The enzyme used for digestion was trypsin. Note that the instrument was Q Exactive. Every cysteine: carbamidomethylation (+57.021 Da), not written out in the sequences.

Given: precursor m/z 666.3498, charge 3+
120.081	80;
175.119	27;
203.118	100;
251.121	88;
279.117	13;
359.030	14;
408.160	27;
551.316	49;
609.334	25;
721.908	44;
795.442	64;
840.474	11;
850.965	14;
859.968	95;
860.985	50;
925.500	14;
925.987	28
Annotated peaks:
y1: 175.119
y9^2+: 551.316
y12^2+: 721.908
y13^2+: 795.442
y14^2+: 859.968
y15^2+: 925.500
b2: 279.117
b3: 408.160
y7-17: 840.474
y14-18^2+: 850.965
a2: 251.121
Imm-F: 120.081
Match: FMEFLIDMLSQLPTRR 0.90
Molecular formula: C90H145N23O24S2
Calculated monoisotopic mass: 1996.0274 Da
Intensity explained: 71%
Backbone bonds with an ion: 6 of 15
Measured neutral mass: 1996.028 Da
Residues whose order the peaks leave open: L5-D7, M8-R15